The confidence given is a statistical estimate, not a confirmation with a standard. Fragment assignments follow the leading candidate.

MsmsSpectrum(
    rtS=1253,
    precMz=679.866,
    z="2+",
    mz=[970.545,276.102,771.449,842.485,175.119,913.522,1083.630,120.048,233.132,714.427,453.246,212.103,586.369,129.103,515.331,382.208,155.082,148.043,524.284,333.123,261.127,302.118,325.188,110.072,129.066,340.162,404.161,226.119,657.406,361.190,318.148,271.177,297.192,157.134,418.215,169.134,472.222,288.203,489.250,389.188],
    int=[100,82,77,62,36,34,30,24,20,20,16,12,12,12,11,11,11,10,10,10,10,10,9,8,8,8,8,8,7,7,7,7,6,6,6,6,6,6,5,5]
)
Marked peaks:
- 175.119: y1 +R
- 288.203: y2 +L
- 515.331: y5 +GGL
- 586.369: y6 +A
- 657.406: y7 +A
- 714.427: y8 +G
- 771.449: y9 +G
- 842.485: y10 +A
- 913.522: y11 +A
- 970.545: y12 +G
- 1083.630: y13 +I
- 129.066: b2 +GA
- 276.102: b3 +M[+15.9949]
- 389.188: b4 +I
- 271.177: y2-NH3
- 212.103: b3-CH4SO
- 325.188: b4-CH4SO
- 382.208: b5-CH4SO
- 453.246: b6-CH4SO
- 524.284: b7-CH4SO
- 361.190: a4
- 233.132: int. M[+15.9949]I-CO
- 261.127: int. M[+15.9949]I
- 318.148: int. M[+15.9949]IG
Best match: GAM[+15.9949]IGAAGGAAGGLLR, 99%
Mods: oxidation on M3; Chemical formula: C56H99N19O18S; Theoretical neutral mass: 1357.7136 Da; Share of listed intensity explained: 81%; Bonds covered: 12 of 15; Protein: Glycine-zipper-containing OmpA-like membrane domain-containing protein (NITMOv2_2440, A0A0K2GD29); Location: 108-123; Protein's organism: Nitrospira moscoviensis; Measured neutral mass: 1357.717 Da

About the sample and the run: The sample was taken from Nitrospira moscoviensis. Sample conditions: strain: M-1; genome: NZ_CP011801.1; material: cells; medium: NOB mineral salts medium with nitrite; setting: membrane bioreactor, steady state; extract: membrane protein fraction (DDM solubilised). The peptides come from proteins digested with trypsin. The peptides were measured on Q Exactive.